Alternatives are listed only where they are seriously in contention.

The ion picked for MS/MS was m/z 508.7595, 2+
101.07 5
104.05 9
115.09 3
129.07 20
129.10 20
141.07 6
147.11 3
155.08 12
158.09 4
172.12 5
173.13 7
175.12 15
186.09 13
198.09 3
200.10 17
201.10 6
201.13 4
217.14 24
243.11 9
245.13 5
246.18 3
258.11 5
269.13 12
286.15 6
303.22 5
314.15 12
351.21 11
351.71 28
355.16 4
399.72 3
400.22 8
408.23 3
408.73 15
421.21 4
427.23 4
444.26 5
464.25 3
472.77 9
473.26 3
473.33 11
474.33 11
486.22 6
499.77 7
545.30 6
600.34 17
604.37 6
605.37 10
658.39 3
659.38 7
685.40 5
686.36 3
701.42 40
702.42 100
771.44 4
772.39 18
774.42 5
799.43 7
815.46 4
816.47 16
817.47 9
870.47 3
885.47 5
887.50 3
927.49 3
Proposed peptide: MLGDPAADVK
Reliability: 90%
Elemental formula: C43H73N11O15S
Precursor mass error: +3.6 ppm
Share of listed intensity explained: 16%
Species: Acididesulfobacillus acetoxydans
Precursor neutral mass: 1015.504 Da
Assignments: 104.05 imm. M | 129.10 y1-H2O | 147.11 y1 | 217.14 a2 | 245.13 b2 | 246.18 y2 | 600.34 y6 | 772.39 y8 | 885.47 y9

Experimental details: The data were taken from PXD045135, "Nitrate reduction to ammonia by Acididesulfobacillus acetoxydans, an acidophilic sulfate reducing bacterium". This one is from Acididesulfobacillus acetoxydans. Recorded for this sample: strain: DSM 29876; material: cells; medium: anoxic basal medium with glycerol and yeast extract; time: mid-exponential phase; treatment: nitrate as electron acceptor (20 mM nitrate). enzyme=trypsin. MS instrument: Orbitrap Exploris 480 | fragmentation: HCD.